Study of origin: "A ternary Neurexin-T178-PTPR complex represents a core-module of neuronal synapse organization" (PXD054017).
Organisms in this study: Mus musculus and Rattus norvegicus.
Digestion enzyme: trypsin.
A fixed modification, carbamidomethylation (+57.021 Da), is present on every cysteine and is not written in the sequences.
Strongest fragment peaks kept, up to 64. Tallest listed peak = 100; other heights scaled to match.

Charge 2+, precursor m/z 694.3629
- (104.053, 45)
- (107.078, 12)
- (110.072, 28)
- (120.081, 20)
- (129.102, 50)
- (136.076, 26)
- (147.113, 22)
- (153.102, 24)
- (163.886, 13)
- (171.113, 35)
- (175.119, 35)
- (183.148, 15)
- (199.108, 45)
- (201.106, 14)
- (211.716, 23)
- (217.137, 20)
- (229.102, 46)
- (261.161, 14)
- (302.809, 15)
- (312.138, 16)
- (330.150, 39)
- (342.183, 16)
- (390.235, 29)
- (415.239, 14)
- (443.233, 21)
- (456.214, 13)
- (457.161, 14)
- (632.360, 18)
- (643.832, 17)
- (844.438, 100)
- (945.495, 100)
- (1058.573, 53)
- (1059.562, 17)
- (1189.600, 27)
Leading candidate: TPMITPDLESGVK
Certainty: confident
Modifications: none; Formula: C60H102N14O21S; Theoretical neutral mass: 1386.7065 Da; Share of listed intensity explained: 71%; Backbone bonds with an ion: 8 of 12; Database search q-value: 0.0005
Assigned peaks: 104.053: immonium M | 129.102: y1-18 | 147.113: y1 | 171.113: a2 | 199.108: b2 | 201.106: int PM-28 | 229.102: int PM | 312.138: b3-18 | 330.150: b3 | 342.183: int PMI | 390.235: y4 | 415.239: a4 | 443.233: b4 | 632.360: y6 | 643.832: y12^2 | 844.438: y8 | 945.495: y9 | 1058.573: y10 | 1189.600: y11